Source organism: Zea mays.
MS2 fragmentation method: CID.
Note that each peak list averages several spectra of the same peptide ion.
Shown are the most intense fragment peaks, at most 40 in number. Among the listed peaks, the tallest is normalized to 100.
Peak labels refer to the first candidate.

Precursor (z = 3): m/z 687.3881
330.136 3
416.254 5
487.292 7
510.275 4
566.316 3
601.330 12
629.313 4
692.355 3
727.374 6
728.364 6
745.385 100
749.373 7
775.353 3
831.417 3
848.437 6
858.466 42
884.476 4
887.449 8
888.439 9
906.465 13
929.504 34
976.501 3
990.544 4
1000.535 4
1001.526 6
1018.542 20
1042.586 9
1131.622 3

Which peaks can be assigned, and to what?
y3 +IQR 416.254
y4 +A 487.292
y5 +N 601.330
y7 +GS 745.385
y8 +L 858.466
y9 +A 929.504
y10 +L 1042.586
b6 692.355
b7 +G 749.373
b8 +V 848.437
b10 +GL 1018.542
b11 +L 1131.622
y7-H2O 727.374
y7-NH3 728.364
b8-NH3 831.417
b9-H2O 887.449
b9-NH3 888.439
b10-H2O 1000.535
b10-NH3 1001.526
a10 990.544
int(GSNA) 330.136

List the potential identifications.
- LLYTNSGVGLLALGSNAIQR, probability 0.99

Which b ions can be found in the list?
b6, b7, b8, b10 and b11.

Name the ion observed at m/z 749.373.
The identity of the m/z 749.373 peak is b7: the first 7 residues (LLYTNSG), charge 1+.